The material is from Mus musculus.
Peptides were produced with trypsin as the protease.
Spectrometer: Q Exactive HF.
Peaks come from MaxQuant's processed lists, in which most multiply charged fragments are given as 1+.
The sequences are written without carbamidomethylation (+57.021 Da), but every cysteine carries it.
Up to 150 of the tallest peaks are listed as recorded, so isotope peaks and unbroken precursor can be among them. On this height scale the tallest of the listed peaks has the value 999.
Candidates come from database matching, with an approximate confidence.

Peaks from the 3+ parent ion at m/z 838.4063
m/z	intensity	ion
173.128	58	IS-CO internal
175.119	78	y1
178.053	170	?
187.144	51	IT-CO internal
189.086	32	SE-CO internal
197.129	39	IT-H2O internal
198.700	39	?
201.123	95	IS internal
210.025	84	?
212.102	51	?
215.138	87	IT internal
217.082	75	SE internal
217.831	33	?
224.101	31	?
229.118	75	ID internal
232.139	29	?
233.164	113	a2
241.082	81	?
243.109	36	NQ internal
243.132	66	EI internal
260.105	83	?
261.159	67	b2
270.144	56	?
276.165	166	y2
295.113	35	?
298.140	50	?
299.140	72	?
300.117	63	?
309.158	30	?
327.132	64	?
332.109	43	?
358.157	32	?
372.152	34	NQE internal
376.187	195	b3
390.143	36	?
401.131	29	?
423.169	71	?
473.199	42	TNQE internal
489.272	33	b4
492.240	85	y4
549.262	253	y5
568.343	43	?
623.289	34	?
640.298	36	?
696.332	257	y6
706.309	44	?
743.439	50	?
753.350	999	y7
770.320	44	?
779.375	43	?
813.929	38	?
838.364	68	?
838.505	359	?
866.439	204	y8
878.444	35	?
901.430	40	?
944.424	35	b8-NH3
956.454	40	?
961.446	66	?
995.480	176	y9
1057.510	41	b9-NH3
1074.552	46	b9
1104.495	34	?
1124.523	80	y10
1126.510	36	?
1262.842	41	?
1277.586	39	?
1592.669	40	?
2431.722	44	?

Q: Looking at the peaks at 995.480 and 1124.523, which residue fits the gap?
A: Delta = 129.043; match: glutamate (E) (residue mass 129.043).

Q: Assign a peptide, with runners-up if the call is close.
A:
* FIDITNQEISDLEEIGFGSETR | 99%

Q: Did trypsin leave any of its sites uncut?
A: There are none.

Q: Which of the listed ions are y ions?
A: y1, y2, y4, y5, y6, y7, y8, y9 and y10.

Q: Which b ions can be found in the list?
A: b2, b3, b4 and b9.

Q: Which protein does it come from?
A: Beta/gamma crystallin domain-containing protein 3 (Crybg3, Q80W49), residues 620 to 641.